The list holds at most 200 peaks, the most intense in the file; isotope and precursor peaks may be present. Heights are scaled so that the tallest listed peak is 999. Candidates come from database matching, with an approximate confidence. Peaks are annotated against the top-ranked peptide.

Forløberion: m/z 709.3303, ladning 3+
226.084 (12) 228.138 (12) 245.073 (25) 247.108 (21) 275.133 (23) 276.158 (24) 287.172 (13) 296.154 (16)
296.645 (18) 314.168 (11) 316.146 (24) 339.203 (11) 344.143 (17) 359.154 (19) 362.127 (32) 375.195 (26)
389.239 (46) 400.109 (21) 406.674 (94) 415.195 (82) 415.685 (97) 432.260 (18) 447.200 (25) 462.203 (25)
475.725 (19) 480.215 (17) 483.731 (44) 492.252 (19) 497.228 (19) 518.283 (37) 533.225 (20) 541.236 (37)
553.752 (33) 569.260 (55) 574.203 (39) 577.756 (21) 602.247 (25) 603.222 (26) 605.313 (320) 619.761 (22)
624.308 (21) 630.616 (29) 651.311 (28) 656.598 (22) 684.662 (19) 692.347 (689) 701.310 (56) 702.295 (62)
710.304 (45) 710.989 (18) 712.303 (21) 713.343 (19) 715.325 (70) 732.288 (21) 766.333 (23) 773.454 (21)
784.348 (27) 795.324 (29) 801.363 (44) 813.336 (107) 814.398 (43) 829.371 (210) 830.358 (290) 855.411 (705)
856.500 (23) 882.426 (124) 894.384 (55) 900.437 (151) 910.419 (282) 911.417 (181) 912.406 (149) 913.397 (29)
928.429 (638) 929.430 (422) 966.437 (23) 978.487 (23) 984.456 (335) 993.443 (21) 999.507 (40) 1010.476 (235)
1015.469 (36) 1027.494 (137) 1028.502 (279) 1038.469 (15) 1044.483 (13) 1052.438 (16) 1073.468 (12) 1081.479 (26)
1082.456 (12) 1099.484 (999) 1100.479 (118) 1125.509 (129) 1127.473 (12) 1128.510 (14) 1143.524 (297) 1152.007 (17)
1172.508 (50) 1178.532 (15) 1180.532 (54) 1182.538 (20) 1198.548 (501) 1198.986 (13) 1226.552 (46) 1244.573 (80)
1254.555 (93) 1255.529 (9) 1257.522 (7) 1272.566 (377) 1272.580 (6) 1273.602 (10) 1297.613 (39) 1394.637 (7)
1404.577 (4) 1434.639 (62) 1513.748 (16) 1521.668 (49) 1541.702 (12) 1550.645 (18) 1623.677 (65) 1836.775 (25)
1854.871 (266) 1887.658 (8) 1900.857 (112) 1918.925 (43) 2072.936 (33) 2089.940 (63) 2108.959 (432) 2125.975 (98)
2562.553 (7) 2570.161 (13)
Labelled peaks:
ion	m/z
y_2 +EK	276.158
y_3 +L	389.239
y_4 +E	518.283
y_5 +S	605.313
y_6 +S	692.347
y_7 +Y	855.411
y_8 +E	984.456
y_9 +N(deam)	1099.484
y_10 +V	1198.548
y_11 +V	1297.613
b_2 +QV	228.138
b_6	715.325
b_7 +N	829.371
b_7(2+)	415.195
b_8 +V	928.429
b_9 +V	1027.494
b_12 +N(deam)EY	1434.639
b_13 +S	1521.668
y_8-H2O	966.437
y_8-H2O(2+)	483.731
y_9-H2O	1081.479
y_9-NH3	1082.456
y_9-H2O(2+)	541.236
y_10-H2O	1180.532
y_12-NH3	1394.637
b_3-NH3	339.203
b_5-NH3	569.260
b_7-NH3(2+)	406.674
b_8-H2O	910.419
b_9-NH3	1010.476
b_10-NH3	1125.509
b_11-NH3	1254.555
a_8	900.437
a_9	999.507
p	2125.975
internal VN(deam)E	344.143
internal KDN(deam)	359.154
b_8-H2O 13C	911.417
b_8 13C	929.430
y_9 13C	1100.479
Assignment: QVKDN(deam)ENVVN(deam)EYSSELEK
Certainty: very likely, 90%
Formula: C89H140N22O38; Error: -0.4 ppm; Cleavages seen: 12 of 17; Order not fixed by the main ion series: Q1-V2, K3-E6, E17-K18

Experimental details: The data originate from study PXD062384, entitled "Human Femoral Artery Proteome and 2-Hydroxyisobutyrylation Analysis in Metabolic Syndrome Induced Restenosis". In terms of species, the sample is from Homo sapiens. Tissue ground in liquid nitrogen, lysed in Triton X-100 buffer with protease inhibitors, acetone precipitated, trypsin digested, reduced and alkylated, desalted on Strata X SPE; Khib peptide enrichment for the modification analysis; timsTOF Pro LC-MS/MS. The sample was digested using trypsin. The instrument in this experiment was timsTOF Pro. Where isotope peaks gave a fragment's charge, it was converted to its singly charged m/z.